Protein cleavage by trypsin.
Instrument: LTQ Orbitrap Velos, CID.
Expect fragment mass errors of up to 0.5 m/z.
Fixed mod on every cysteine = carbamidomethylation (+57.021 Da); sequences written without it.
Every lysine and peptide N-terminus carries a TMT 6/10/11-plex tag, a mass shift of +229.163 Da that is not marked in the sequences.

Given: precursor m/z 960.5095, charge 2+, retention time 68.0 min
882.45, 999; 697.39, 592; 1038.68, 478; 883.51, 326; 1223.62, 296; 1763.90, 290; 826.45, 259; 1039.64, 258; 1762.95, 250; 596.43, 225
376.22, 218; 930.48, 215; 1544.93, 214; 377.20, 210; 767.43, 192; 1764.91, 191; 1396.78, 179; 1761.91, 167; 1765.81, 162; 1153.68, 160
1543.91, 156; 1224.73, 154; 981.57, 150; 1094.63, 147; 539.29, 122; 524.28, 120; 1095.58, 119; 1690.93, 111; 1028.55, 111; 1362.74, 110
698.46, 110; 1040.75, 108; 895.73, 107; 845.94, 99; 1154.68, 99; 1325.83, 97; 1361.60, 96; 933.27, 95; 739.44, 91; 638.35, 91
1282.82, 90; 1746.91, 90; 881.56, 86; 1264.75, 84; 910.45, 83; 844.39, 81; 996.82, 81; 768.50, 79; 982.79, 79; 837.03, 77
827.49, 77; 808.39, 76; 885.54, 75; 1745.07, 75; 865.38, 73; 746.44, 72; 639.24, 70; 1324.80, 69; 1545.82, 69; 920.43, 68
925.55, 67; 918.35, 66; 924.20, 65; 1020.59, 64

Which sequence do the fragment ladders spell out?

Precursor m/z 960.5095 at 2+ works out to 1919.004 Da neutral mass.

y-ion ladder, read starting at the C-terminus, from H2O plus a proton (19.018):
y1 376.22: +357.20 = K(+229.16)
y2 539.29: +163.07 = Y
y3 596.43: +57.14 = G
y4 697.39: +100.96 = T
y5 826.45: +129.06 = E
y7 1038.68: +212.23 = a gap that may be D + P, or L/I + V (this step gives no order)
y8 1153.68: +115.00 = D
y9 1282.82: +129.14 = E
y10 1396.78: +113.96 = N
y11 1543.91: +147.13 = F
Step from the last y ion to MH+: 376.10 = F with the terminal +229.16

b ladder from the N-terminus, baseline proton = 1.007:
b2 524.28: +523.27 = a gap that may be F + F, or F + M(+15.99), or M + Y, or M(+15.99) + M(+15.99), after taking off the terminal +229.16 (this step gives no order)
b3 638.35: +114.07 = N
b4 767.43: +129.08 = E
b5 882.45: +115.02 = D
b6 981.57: +99.12 = V
b7 1094.63: +113.06 = L/I
b8 1223.62: +128.99 = E
b9 1324.80: +101.18 = T
b11 1544.93: +220.13 = a gap that may be G + Y (this step gives no order)
Step from the last b ion to MH+ less water: 357.07 = K(+229.16)

Matched peptide: FFNEDVLETGYK. Calculated mass: 1919.008 Da. The mass differences alone cannot distinguish L from I.

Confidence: very high
Peak annotations: b5 = 882.45, y4 = 697.39, y7 = 1038.68, b5 iso1 = 883.51, b8 = 1223.62, y5 = 826.45, y7 iso1 = 1039.64, y3 = 596.43, y1 = 376.22, b11 = 1544.93, b4 = 767.43, y10 = 1396.78, y8 = 1153.68, y11 = 1543.91, b8 iso1 = 1224.73, b6 = 981.57, b7 = 1094.63, y2 = 539.29, b2 = 524.28, b7 iso1 = 1095.58, y4 iso1 = 698.46, y8 iso1 = 1154.68, a4 = 739.44, b3 = 638.35, y9 = 1282.82, y9-H2O = 1264.75, b4 iso1 = 768.50, y5 iso1 = 827.49, y5-H2O = 808.39, b5-NH3 = 865.38, b9 = 1324.80, b11 iso1 = 1545.82, y7-H2O = 1020.59